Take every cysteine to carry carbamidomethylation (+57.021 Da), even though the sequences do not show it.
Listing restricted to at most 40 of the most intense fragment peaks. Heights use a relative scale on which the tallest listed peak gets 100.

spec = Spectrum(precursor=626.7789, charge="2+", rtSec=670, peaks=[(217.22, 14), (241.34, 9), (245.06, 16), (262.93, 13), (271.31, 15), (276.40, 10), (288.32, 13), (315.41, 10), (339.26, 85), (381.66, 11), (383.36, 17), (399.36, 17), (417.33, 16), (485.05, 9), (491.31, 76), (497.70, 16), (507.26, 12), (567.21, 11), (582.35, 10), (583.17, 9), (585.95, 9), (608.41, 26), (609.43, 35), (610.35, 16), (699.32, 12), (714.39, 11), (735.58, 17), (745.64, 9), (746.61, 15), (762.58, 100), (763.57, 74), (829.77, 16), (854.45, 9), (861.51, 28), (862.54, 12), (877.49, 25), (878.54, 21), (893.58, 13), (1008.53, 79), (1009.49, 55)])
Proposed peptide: LMMDPM(+15.99)TGANR
Posterior probability: 98%
Not ruled out: none close
Molecular formula: C49H85N15O17S3
Calculated monoisotopic mass: 1251.5410 Da
Error: +1.8 ppm
Cleavages seen: 6 of 10
Observed mass: 1251.543 Da
Stretches of unproven order: L1-M2, P5-M6, A9-R11
Peaks accounted for:
| m/z | ion |
|---|---|
| 217.22 | a2 |
| 245.06 | b2 |
| 271.31 | y2-H2O |
| 399.36 | y4-H2O |
| 417.33 | y4 |
| 491.31 | b4 |
| 735.58 | b6 |
| 762.58 | y7 |
| 877.49 | y8 |
| 893.58 | b8 |
| 1008.53 | y9 |
| 1009.49 | y9 iso1 |

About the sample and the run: This one is from Bombyx mori. Experimental condition: strain: BmN4; material: cell lysate; extract: anti-Ago3 immunoprecipitate. The proteins were cleaved with trypsin. These are CID spectra acquired on LTQ Orbitrap Velos. Fragment tolerance: 0.5 m/z.